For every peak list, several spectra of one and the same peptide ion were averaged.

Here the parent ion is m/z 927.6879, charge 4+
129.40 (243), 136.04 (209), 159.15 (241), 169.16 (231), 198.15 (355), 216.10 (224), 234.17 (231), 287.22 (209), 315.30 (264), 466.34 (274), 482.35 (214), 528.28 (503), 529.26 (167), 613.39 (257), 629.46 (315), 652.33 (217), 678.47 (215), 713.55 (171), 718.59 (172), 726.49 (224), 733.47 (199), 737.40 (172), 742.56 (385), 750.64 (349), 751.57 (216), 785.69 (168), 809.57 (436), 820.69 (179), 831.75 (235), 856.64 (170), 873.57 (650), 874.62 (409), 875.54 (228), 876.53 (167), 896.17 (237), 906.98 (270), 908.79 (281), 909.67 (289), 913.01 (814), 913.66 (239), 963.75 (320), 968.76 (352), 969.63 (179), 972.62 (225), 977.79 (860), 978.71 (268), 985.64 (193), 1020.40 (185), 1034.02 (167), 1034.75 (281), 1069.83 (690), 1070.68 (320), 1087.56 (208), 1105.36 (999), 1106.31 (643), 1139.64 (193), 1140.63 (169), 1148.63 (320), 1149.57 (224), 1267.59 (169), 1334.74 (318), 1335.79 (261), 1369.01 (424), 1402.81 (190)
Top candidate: GSAVIADHAYYWPHFTHIAAPADEDVMLFTM[Oxidation]SK (confidence 65%); alternatively GSAVIADHAYYWPHFTHIAAPADEDVM[Oxidation]LFTMSK (confidence 30%)
Fragment annotation for the first candidate:
129.40 243 ?
136.04 209 ?
159.15 241 imm(W)
169.16 231 ?
198.15 355 b3-H2O
216.10 224 b3
234.17 231 y2
287.22 209 ?
315.30 264 b4
466.34 274 ?
482.35 214 y4
528.28 503 ?
529.26 167 ?
613.39 257 ?
629.46 315 y5
652.33 217 b17^3
678.47 215 ?
713.55 171 ?
718.59 172 ?
726.49 224 ?
733.47 199 b8-H2O
737.40 172 b20^3
742.56 385 y6
750.64 349 y13^2
751.57 216 ?
785.69 168 ?
809.57 436 ?
820.69 179 ?
831.75 235 b23^3
856.64 170 ?
873.57 650 y7
874.62 409 y7+i
875.54 228 ?
876.53 167 ?
896.17 237 ?
906.98 270 ?
908.79 281 y23^3 or b16^2
909.67 289 ?
913.01 814 b25^3
913.66 239 ?
963.75 320 ?
968.76 352 b17-H2O^2
969.63 179 ?
972.62 225 y8
977.79 860 b17^2
978.71 268 ?
985.64 193 b10
1020.40 185 ?
1034.02 167 b18^2
1034.75 281 ?
1069.83 690 b19^2
1070.68 320 ?
1087.56 208 y9
1105.36 999 b20^2
1106.31 643 ?
1139.64 193 ?
1140.63 169 ?
1148.63 320 b11
1149.57 224 b11+i
1267.59 169 ?
1334.74 318 b12
1335.79 261 b12+i
1369.01 424 b25^2
1402.81 190 y12

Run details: The biological source of the sample is Zea mays. Fragmented by HCD. The fragment scans are low resolution (about ±0.5 m/z).